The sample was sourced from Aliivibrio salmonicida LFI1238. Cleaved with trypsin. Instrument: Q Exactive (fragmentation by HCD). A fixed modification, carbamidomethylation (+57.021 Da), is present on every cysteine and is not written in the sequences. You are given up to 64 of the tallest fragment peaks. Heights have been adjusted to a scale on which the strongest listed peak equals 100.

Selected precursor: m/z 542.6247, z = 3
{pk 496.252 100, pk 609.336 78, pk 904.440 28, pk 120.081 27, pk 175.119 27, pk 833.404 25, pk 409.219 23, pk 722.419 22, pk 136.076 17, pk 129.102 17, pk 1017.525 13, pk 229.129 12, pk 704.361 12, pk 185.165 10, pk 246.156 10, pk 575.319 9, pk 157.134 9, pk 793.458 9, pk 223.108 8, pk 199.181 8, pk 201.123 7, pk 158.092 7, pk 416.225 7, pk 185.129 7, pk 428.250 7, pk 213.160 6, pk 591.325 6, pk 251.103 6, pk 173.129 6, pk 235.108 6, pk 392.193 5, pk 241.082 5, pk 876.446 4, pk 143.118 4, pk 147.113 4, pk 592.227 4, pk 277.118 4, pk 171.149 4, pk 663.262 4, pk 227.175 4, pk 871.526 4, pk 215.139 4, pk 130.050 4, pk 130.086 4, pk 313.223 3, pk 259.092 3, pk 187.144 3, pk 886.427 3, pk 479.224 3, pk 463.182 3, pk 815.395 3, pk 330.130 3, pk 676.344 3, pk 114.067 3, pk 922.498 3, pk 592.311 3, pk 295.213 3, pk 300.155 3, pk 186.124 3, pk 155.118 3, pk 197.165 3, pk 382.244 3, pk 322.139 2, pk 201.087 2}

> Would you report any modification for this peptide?
No, none to report.

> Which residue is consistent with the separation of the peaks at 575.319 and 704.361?
The step is 129.042; glutamate (E) has residue mass 129.043 and matches it.

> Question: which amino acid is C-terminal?
Arginine (R)

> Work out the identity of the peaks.
120.081 imm. F
136.076 imm. Y
157.134 internal LA-CO
158.092 y1-NH3
173.129 internal LS-CO
175.119 y1
185.129 internal LA
199.181 internal LL-CO
201.087 internal EA
201.123 internal LS
223.108 internal SY-CO
227.175 internal LL
229.129 y2-NH3
235.108 internal YA
241.082 internal EE-H2O
246.156 y2
251.103 internal SY
259.092 internal EE
277.118 internal FE
295.213 b3-H2O
300.155 internal LAD
313.223 b3
322.139 internal SYA
330.130 internal EEA
392.193 y3-NH3
409.219 y3
428.250 b4
463.182 internal ADFE
479.224 y4-NH3
496.252 y4
575.319 b5
591.325 y5-H2O
592.311 y5-NH3
609.336 y5
704.361 b6
722.419 y6
793.458 y7
815.395 b7-H2O
833.404 b7
876.446 a8
886.427 b8-H2O
904.440 b8
922.498 y8
1017.525 b9

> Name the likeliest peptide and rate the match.
KLADFEEALLSYAR [high]